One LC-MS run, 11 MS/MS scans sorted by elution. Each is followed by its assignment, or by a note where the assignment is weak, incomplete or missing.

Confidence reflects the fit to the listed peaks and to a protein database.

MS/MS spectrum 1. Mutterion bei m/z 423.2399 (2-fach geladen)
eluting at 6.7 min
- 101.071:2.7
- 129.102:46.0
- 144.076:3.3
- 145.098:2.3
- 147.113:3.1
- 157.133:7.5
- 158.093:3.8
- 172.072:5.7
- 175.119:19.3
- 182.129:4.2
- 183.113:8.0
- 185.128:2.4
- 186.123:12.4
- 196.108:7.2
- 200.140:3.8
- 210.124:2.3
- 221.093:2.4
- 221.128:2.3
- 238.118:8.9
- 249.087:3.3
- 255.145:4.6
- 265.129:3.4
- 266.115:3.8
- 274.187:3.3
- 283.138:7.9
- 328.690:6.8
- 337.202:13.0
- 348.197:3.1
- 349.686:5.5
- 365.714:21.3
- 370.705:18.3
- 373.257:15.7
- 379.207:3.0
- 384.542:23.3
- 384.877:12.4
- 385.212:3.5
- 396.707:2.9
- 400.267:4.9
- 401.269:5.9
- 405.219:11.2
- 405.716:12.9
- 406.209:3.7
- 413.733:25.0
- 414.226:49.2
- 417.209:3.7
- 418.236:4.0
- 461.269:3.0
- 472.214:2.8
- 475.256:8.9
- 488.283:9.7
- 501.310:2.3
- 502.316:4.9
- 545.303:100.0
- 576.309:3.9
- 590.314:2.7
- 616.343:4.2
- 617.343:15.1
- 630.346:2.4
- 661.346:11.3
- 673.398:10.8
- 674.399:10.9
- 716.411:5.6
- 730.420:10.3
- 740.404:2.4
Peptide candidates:
1) NGKGDVVR at M+1 [99%]
Chemical formula: C34H61N13O12; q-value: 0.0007; Observed mass: 844.465 Da (M+1 peak)
Ions assigned: 144.08 -> a2, 158.09 -> y1-17, 172.07 -> b2, 175.12 -> y1, 186.12 -> internal GK, 274.19 -> y2, 283.14 -> b3-17, 328.69 -> y6-17(2+), 337.20 -> y6(2+), 365.71 -> y7(2+), 373.26 -> y3, 413.73 -> precursor-18(2+), 414.23 -> precursor-17(2+), 472.21 -> b5, 488.28 -> y4, 545.30 -> y5, 673.40 -> y6, 674.40 -> y6 isotope, 730.42 -> y7

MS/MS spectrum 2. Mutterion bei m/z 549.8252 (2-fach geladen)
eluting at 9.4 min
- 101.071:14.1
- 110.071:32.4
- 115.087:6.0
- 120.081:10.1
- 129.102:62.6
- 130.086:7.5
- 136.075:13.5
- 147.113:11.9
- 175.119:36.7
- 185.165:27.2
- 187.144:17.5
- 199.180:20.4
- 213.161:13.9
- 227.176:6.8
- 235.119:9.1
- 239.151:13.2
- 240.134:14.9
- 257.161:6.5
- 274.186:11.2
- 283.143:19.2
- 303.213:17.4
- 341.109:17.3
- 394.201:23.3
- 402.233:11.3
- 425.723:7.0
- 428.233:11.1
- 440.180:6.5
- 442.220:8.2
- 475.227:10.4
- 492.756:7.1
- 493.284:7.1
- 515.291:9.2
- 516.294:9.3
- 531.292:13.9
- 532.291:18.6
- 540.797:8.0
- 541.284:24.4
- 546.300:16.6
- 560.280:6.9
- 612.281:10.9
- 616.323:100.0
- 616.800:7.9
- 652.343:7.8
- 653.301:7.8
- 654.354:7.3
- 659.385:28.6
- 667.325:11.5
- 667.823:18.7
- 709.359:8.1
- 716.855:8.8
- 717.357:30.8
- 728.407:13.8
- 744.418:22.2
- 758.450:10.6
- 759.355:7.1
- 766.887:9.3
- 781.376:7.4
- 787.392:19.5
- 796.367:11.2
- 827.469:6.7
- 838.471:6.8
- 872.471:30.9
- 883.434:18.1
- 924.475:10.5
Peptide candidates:
1) IIQKPVAC(pam)R [70%]
2) another sequence or form [30%]
Observed mass: 1097.636 Da
Ions assigned: 101.07 -> Q immonium, 175.12 -> y1, 199.18 -> a2, 227.18 -> b2, 428.23 -> y7-17(2+), 493.28 -> y8(2+), 616.32 -> y5, 744.42 -> y6, 872.47 -> y7

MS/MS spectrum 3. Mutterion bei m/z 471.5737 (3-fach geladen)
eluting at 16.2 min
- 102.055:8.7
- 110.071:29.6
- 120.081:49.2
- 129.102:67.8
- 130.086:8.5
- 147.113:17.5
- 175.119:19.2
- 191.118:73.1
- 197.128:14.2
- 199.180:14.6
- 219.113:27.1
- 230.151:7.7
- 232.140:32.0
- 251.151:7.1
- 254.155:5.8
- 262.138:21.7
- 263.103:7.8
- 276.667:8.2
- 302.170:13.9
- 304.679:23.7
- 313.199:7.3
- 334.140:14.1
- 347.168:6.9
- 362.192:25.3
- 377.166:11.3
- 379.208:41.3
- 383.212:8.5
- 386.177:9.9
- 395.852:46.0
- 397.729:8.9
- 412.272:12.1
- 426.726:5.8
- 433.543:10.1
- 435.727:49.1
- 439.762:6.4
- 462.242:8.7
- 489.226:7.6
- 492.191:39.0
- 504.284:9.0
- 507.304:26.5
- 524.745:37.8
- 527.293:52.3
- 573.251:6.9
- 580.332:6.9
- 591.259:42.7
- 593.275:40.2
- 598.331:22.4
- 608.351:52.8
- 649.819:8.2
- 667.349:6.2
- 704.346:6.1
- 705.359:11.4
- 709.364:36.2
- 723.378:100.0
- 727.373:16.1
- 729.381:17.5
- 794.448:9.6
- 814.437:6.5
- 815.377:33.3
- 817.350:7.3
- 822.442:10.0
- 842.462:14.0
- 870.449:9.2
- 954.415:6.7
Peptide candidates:
1) GRVVDAE(-h2o)IVDDDK [90%]
Chemical formula: C59H97N17O23; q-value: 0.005; Observed mass: 1411.699 Da
Ions assigned: 129.10 -> y1-18, 130.09 -> y1-17, 147.11 -> y1, 262.14 -> y2, 313.20 -> b3, 377.17 -> y3, 412.27 -> b4, 492.19 -> y4, 527.29 -> b5, 573.25 -> y5-18, 591.26 -> y5, 598.33 -> b6, 704.35 -> y6, 709.36 -> b7, 794.45 -> a8, 815.38 -> y7, 822.44 -> b8

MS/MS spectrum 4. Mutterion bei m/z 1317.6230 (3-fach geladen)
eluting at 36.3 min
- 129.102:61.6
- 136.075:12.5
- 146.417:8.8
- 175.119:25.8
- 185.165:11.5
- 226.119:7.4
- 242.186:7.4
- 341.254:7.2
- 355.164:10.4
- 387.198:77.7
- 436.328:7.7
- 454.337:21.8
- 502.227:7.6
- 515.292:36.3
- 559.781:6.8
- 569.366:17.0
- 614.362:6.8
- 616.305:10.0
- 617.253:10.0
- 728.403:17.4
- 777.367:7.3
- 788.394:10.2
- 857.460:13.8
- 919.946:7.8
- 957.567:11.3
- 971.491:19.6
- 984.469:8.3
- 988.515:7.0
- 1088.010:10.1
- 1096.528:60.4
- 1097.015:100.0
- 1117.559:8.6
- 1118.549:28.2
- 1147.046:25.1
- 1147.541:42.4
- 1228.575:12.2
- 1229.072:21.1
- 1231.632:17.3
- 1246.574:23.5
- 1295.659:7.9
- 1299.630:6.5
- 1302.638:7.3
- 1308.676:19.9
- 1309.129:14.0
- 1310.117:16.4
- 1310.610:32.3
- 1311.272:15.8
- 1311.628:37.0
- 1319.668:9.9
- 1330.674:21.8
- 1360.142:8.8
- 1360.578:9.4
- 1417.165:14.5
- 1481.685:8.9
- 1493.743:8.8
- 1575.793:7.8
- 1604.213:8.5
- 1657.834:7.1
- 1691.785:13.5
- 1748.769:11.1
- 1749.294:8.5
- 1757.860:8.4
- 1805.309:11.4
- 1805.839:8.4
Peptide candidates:
1) VLKLDSSNMENVYYTPQ(deam)EFDEQSLFNENVKPDR at M+1 [50%]
2) VLKLDSSNMENVYYTPQEFDEQ(deam)SLFNENVKPDR at M+1 [35%]
3) another sequence or form [15%]
Observed mass: 3949.847 Da (M+1 peak)
Ions assigned under the best match: 136.08 -> Y immonium, 175.12 -> y1, 185.17 -> a2, 242.19 -> internal LK, 341.25 -> b3, 387.20 -> y3, 436.33 -> b4-18, 454.34 -> b4, 515.29 -> y4, 559.78 -> y9(2+), 569.37 -> b5, 614.36 -> y5, 616.31 -> b11(2+), 728.40 -> y6, 788.39 -> y13(2+), 857.46 -> b8, 971.49 -> y8, 988.52 -> b9, 1088.01 -> y18-18(2+), 1097.02 -> y18(2+), 1117.56 -> b10, 1118.55 -> y9, 1147.54 -> y19(2+), 1229.07 -> y20(2+), 1231.63 -> y10, 1246.57 -> y31(3+), 1310.61 -> y21(2+), 1311.27 -> precursor-18(3+), 1311.63 -> precursor-17(3+), 1330.67 -> b12, 1360.14 -> y22(2+), 1417.17 -> y23(2+), 1481.69 -> y24(2+), 1493.74 -> b13, 1575.79 -> y13, 1604.21 -> y26(2+), 1748.77 -> y29(2+), 1757.86 -> b15, 1805.31 -> y30(2+)

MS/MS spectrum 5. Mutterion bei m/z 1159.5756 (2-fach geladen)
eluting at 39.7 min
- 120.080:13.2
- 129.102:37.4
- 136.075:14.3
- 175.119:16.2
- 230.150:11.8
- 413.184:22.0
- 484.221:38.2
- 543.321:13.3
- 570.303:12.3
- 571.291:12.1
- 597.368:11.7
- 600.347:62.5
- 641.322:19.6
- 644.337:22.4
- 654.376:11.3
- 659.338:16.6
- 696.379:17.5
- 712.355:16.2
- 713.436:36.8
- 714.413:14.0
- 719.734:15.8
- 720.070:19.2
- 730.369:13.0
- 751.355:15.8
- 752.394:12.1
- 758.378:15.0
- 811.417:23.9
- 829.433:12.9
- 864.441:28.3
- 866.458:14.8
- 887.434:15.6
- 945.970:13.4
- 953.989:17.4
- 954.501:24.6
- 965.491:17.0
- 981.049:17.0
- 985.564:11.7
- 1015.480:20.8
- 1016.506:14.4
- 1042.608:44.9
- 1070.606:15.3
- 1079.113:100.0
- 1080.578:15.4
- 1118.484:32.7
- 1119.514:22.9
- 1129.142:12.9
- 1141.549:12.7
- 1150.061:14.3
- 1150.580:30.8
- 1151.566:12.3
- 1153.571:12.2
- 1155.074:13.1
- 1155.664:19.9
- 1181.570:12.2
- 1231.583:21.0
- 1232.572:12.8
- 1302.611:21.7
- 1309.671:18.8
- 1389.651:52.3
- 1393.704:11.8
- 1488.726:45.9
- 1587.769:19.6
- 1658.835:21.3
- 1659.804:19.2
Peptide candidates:
1) ATGTASGIAVVSAICGAENPETAAR at M+1 [99%]
Chemical formula: C95H161N29O36S; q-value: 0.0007; Observed mass: 2317.137 Da (M+1 peak)
Ions assigned: 175.12 -> y1, 641.32 -> b8-18, 644.34 -> y6, 659.34 -> b8, 712.36 -> b9-18, 730.37 -> b9, 758.38 -> y7, 811.42 -> b10-18, 829.43 -> b10, 887.43 -> y8, 1015.48 -> y10, 1118.48 -> y11, 1150.06 -> precursor-18(2+), 1150.58 -> precursor-17(2+), 1231.58 -> y12, 1302.61 -> y13, 1389.65 -> y14, 1488.73 -> y15, 1587.77 -> y16, 1658.84 -> y17

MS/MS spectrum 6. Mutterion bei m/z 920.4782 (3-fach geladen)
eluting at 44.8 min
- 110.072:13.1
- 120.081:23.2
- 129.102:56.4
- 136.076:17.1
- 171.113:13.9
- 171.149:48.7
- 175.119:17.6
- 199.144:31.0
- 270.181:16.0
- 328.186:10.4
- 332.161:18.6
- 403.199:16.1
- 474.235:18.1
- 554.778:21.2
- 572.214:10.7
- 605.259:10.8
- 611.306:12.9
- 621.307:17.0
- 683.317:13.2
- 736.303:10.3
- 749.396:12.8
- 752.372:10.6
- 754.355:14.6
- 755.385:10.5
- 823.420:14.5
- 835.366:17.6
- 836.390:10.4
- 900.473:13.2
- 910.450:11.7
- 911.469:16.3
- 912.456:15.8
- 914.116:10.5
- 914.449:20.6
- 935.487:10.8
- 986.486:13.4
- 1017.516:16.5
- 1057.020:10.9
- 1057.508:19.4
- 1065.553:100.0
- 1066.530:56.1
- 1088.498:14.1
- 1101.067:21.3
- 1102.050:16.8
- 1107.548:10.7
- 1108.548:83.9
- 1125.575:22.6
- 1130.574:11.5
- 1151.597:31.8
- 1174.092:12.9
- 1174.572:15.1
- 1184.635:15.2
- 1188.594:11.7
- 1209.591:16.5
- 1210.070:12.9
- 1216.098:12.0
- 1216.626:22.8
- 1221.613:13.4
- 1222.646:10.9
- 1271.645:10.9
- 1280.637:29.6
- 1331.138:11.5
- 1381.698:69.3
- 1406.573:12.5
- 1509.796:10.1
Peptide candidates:
1) VVEETAPYAAAFKPNIAYFEAMGLR at M+1 [90%]
Chemical formula: C128H192N30O36S; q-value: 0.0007; Observed mass: 2758.413 Da (M+1 peak)
Ions assigned: 120.08 -> F immonium, 136.08 -> Y immonium, 171.11 -> internal GL, 171.15 -> a2, 175.12 -> y1, 199.14 -> b2, 328.19 -> b3, 332.16 -> internal APY, 403.20 -> y7-18(2+), 474.24 -> internal PYAAA, 611.31 -> b6-18, 621.31 -> internal PYAAAF, 755.39 -> y13(2+), 823.42 -> y7, 914.12 -> precursor-18(3+), 914.45 -> precursor-17(3+), 935.49 -> y17(2+), 986.49 -> y8, 1057.02 -> y19-17(2+), 1057.51 -> y9, 1065.55 -> y19(2+), 1101.07 -> y20(2+), 1151.60 -> y21(2+), 1216.10 -> y22(2+), 1271.65 -> y23-18(2+), 1280.64 -> y23(2+), 1381.70 -> y12, 1509.80 -> y13

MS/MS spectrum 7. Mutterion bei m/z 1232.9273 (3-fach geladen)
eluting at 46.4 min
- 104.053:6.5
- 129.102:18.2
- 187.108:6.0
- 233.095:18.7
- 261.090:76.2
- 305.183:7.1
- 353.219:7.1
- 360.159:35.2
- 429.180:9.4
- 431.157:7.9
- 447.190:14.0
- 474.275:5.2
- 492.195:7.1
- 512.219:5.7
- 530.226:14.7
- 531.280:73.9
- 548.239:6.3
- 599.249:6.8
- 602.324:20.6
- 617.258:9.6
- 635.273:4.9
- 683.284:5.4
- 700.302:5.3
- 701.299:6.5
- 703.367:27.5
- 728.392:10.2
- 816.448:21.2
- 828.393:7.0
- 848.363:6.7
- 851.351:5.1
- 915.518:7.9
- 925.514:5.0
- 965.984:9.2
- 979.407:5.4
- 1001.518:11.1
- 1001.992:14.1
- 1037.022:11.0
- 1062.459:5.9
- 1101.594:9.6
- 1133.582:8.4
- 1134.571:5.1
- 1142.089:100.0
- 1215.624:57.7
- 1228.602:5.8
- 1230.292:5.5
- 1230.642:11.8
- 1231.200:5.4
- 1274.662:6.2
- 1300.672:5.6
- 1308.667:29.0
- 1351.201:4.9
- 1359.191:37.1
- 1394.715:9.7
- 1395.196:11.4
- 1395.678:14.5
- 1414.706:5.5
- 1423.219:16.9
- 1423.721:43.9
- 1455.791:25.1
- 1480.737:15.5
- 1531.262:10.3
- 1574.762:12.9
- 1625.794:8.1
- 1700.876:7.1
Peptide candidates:
1) MEVSTSTDGATWFPLAATENMPKEWVITAPEGTK at M+1 [99%]
Chemical formula: C164H251N39O54S2; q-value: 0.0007; Observed mass: 3695.760 Da (M+1 peak)
Ions assigned: 104.05 -> M immonium, 129.10 -> y1-18, 187.11 -> internal VS, 233.10 -> a2, 261.09 -> b2, 305.18 -> y3, 353.22 -> internal PLAA, 360.16 -> b3, 429.18 -> b4-18, 447.19 -> b4, 530.23 -> b5-18, 531.28 -> y5, 548.24 -> b5, 602.32 -> y6, 617.26 -> b6-18, 635.27 -> b6, 703.37 -> y7, 728.39 -> y13(2+), 816.45 -> y8, 851.35 -> b8, 915.52 -> y9, 965.98 -> y17(2+), 979.41 -> b10, 1001.52 -> y18(2+), 1037.02 -> y19(2+), 1062.46 -> b11-18, 1101.59 -> y10, 1133.58 -> y21-17(2+), 1142.09 -> y21(2+), 1215.62 -> y22(2+), 1230.64 -> y11, 1308.67 -> y23(2+), 1359.19 -> y24(2+), 1394.72 -> y25(2+), 1414.71 -> y26-17(2+), 1423.22 -> y26(2+), 1423.72 -> y26(2+) isotope, 1455.79 -> y13, 1480.74 -> y27(2+), 1531.26 -> y28(2+), 1574.76 -> y29(2+), 1700.88 -> y15

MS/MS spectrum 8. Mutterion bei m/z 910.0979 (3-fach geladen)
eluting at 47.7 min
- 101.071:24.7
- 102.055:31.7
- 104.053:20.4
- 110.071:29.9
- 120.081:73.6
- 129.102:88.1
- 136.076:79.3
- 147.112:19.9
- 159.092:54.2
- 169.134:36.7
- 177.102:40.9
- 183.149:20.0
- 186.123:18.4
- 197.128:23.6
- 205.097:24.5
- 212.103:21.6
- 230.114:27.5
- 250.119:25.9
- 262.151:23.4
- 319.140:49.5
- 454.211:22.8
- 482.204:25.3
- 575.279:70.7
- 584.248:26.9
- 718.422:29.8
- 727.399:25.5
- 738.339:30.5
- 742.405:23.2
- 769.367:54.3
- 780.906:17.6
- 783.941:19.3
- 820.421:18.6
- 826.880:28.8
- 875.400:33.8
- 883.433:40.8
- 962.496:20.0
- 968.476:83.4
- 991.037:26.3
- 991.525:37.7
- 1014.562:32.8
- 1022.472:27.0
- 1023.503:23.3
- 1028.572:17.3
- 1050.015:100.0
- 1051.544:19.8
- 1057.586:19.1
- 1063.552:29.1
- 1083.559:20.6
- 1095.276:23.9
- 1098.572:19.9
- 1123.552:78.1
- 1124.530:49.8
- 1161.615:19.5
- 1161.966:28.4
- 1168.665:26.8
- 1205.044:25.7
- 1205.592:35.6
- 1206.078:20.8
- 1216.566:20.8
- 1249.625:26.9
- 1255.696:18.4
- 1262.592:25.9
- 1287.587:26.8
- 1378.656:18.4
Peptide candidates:
1) GFNYFYGILDHLAGHFHYPSESR at M+1 [99%]
Chemical formula: C129H171N33O34; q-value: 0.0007; Observed mass: 2727.272 Da (M+1 peak)
Ions assigned: 102.06 -> E immonium, 110.07 -> H immonium, 120.08 -> F immonium, 136.08 -> Y immonium, 177.10 -> a2, 205.10 -> b2, 262.15 -> y2, 319.14 -> b3, 454.21 -> a4, 482.20 -> b4, 575.28 -> y5, 738.34 -> y6, 769.37 -> y13(2+), 826.88 -> y14(2+), 875.40 -> y7, 883.43 -> y15(2+), 968.48 -> y17(2+), 1022.47 -> y8, 1050.02 -> y18(2+), 1123.55 -> y19(2+), 1216.57 -> y10, 1287.59 -> y11

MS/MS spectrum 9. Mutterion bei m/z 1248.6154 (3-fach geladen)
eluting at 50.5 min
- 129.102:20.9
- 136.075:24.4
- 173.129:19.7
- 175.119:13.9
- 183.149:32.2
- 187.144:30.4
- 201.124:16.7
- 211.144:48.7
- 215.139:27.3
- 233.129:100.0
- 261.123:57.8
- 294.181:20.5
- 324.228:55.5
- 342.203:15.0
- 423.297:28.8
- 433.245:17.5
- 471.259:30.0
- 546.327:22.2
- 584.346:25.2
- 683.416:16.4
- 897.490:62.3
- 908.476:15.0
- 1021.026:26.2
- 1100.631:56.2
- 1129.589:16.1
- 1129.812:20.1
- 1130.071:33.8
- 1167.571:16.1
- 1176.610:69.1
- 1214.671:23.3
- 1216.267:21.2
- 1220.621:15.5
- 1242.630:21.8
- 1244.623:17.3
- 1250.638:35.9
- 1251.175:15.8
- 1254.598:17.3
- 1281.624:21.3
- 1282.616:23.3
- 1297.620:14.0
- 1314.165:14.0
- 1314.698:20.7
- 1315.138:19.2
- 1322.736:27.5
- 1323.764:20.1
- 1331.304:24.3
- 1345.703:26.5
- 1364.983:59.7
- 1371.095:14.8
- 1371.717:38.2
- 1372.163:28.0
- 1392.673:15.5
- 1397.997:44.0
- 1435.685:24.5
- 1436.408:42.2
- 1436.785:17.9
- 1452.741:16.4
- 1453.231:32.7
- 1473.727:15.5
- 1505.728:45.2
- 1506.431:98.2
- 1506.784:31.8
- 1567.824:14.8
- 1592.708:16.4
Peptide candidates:
1) IYDRLFTEENPDAAEEGFLSVMNPSSLAVITNAK at M+2 [30%]
2) IYDRLFTEENPDAAEEGFLSVMNPGSLTVITNAK at M+2 [20%]
3) IYDRLFTEEN(deam)PDAAEEGFLSVMNPSSLAVITNAK at M+1 [10%]
4) another sequence or form [40%]
Observed mass: 3742.824 Da (M+2 peak)
Ions assigned under the best match: 129.10 -> y1-18, 136.08 -> Y immonium, 201.12 -> y2-17, 433.25 -> y4, 546.33 -> y5, 1100.63 -> y11, 1167.57 -> b9, 1214.67 -> y12, 1281.62 -> b10, 1345.70 -> y13

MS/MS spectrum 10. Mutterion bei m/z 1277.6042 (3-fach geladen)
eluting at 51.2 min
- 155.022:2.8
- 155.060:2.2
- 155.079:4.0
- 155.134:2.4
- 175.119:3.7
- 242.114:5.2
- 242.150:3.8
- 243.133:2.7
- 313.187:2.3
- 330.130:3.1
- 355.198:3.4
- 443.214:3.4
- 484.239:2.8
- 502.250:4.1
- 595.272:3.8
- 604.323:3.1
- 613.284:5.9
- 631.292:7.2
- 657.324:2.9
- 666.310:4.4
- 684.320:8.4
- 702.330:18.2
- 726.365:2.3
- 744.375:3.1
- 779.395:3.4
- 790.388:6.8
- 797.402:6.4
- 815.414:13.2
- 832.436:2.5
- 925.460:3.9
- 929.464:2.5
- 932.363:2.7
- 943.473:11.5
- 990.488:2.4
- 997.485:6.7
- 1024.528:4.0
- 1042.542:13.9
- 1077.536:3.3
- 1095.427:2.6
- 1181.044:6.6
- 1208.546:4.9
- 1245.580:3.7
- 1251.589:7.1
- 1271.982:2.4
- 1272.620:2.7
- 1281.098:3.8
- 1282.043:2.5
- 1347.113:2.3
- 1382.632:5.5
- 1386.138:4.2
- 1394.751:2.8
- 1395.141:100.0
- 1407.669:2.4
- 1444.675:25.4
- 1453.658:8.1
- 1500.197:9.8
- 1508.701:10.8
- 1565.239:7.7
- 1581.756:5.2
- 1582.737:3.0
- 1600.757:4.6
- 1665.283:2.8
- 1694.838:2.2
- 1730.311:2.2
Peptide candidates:
1) ASTLEEALQVPMAEGSTEEYIKAMC(pam)SSIGENMALR [90%]
Chemical formula: C160H264N42O58S4; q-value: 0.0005; Observed mass: 3829.791 Da
Ions assigned: 175.12 -> y1, 242.11 -> b3-18, 242.15 -> internal LQ, 243.13 -> internal LE, 313.19 -> internal ALQ, 330.13 -> internal EEA, 355.20 -> b4-18, 443.21 -> internal LEEA, 484.24 -> b5-18, 502.25 -> b5, 604.32 -> y5, 613.28 -> b6-18, 631.29 -> b6, 684.32 -> b7-18, 702.33 -> b7, 790.39 -> y7, 797.40 -> b8-18, 815.41 -> b8, 925.46 -> b9-18, 929.46 -> y16(2+), 943.47 -> b9, 1024.53 -> b10-18, 1042.54 -> b10, 1077.54 -> y10, 1181.04 -> y21(2+), 1245.58 -> y22(2+), 1251.59 -> y11, 1281.10 -> y23(2+), 1382.63 -> y12, 1386.14 -> y25-18(2+), 1395.14 -> y25(2+), 1444.68 -> y26(2+), 1453.66 -> y13, 1500.20 -> y27-17(2+), 1508.70 -> y27(2+), 1565.24 -> y28(2+), 1581.76 -> y14, 1600.76 -> y29(2+), 1665.28 -> y30(2+), 1694.84 -> y15

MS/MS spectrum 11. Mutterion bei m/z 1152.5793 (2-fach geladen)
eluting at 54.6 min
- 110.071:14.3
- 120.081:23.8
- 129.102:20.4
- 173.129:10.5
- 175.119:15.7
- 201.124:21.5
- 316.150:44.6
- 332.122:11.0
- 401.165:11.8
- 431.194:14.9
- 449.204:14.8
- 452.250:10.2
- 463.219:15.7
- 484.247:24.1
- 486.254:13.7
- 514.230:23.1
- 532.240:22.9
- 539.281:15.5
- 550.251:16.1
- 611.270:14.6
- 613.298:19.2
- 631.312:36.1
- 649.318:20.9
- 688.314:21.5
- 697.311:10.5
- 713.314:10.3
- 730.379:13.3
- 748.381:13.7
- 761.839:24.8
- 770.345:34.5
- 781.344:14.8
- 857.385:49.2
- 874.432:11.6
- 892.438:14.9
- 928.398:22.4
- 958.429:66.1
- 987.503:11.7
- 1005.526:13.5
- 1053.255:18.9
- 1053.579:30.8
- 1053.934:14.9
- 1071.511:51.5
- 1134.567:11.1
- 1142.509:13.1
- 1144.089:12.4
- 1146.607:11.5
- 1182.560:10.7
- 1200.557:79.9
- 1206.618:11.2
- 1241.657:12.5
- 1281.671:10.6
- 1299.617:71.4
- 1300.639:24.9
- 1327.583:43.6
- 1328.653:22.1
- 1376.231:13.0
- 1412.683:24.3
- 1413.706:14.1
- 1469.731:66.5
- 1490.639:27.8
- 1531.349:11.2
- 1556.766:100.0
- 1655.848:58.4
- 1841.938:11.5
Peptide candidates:
1) SLDFSVVSGLVELTSGC(pam)SSFAK [75%]
2) another sequence or form [25%]
Observed mass: 2303.144 Da
Ions assigned: 120.08 -> F immonium, 129.10 -> y1-18, 173.13 -> a2, 201.12 -> b2, 316.15 -> b3, 449.20 -> internal DFSV, 452.25 -> y4, 463.22 -> b4, 532.24 -> b5-18, 539.28 -> y5, 550.25 -> b5, 631.31 -> b6-18, 649.32 -> b6, 730.38 -> b7-18, 748.38 -> b7, 770.35 -> y7, 857.39 -> y8, 874.43 -> b9-18, 892.44 -> b9, 958.43 -> y9, 987.50 -> b10-18, 1005.53 -> b10, 1071.51 -> y10, 1182.56 -> y11-18, 1200.56 -> y11, 1299.62 -> y12, 1469.73 -> y14, 1556.77 -> y15, 1655.85 -> y16, 1841.94 -> y18

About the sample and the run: Taxonomy: Akkermansia muciniphila ATCC BAA-835. Peptides were produced with trypsin as the protease. Instrument and fragmentation method: Orbitrap Exploris 480, HCD.